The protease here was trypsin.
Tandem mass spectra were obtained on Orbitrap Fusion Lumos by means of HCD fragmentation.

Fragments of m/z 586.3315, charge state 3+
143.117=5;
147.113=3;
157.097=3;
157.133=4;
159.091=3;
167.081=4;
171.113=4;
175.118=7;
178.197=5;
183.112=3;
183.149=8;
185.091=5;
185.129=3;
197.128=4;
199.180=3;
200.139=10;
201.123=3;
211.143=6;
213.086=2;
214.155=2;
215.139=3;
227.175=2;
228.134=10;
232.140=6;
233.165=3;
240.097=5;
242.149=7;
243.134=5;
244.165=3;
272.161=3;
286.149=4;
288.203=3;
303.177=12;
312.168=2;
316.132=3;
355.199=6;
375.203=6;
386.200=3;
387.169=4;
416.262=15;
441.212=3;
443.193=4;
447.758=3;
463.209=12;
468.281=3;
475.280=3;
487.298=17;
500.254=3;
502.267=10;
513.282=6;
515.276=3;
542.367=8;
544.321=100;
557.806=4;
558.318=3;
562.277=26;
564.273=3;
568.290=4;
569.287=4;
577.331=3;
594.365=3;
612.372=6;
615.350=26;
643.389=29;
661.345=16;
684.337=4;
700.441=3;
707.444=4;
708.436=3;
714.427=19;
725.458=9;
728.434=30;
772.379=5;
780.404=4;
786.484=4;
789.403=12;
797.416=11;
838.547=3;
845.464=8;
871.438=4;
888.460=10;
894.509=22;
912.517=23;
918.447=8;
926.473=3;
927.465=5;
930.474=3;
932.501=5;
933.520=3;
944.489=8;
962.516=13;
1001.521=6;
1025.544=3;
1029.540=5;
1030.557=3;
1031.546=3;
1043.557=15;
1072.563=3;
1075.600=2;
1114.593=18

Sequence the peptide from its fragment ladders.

The neutral mass calculated from the precursor m/z 586.3315 and charge 3+ is 1755.973 Da.

y ladder, starting at 19.018 for water plus a proton, read from the C-terminus:
y1 175.118: +156.100 = R
y2 232.140: +57.022 = G
y3 303.177: +71.037 = A
y4 416.262: +113.085 = L/I
y5 487.298: +71.036 = A
y6 544.321: +57.023 = G
y7 643.389: +99.068 = V
y8 714.427: +71.038 = A
y9 845.464: +131.037 = M
y10 932.501: +87.037 = S
y11 1029.540: +97.039 = P
From: last y ion; to: whole peptide (MH+); difference: 727.44 = a gap (residues unknown)

Stepping through the b ions from the N-terminus, beginning from a proton (1.007):
b2 211.143: +210.136 = a gap (could be L/I + P, in either order)
b4 355.199: +144.056 = a gap (could be G + S, in either order)
b5 468.281: +113.082 = L/I
b6 615.350: +147.069 = F
b7 728.434: +113.084 = L/I
b9 912.517: +184.083 = a gap (could be P + S, in either order)
b10 1043.557: +131.040 = M
b11 1114.593: +71.036 = A

What the steps support is [210.136][144.056]LFLPSMAVGALAGR; they leave the rest open. L stands for leucine or isoleucine, which have the same mass.

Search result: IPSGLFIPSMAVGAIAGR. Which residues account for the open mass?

IP weighs 210.137, for the gap of 210.136.
SG weighs 144.053, for the gap of 144.056.
The peptide's calculated mass is 1755.971 Da.

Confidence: high
Fragment assignments:
143.117 int. GL-CO
157.097 int. VG
157.133 int. AI-CO
167.081 int. PS-H2O
171.113 int. GL
175.118 y1+
183.149 a2+
185.091 int. PS
185.129 int. AI
211.143 b2+
228.134 int. AVG
232.140 y2+
242.149 int. GAI
286.149 y3-NH3+
303.177 y3+
316.132 int. PSM
355.199 b4+
387.169 int. PSMA
416.262 y4+
468.281 b5+
487.298 y5+
502.267 int. PSGLF
515.276 y11++
544.321 y6+
615.350 b6+
643.389 y7+
700.441 a7+
714.427 y8+
728.434 b7+
845.464 y9+
894.509 b9-H2O+
912.517 b9+
932.501 y10+
1025.544 b10-H2O+
1029.540 y11+
1043.557 b10+
1114.593 b11+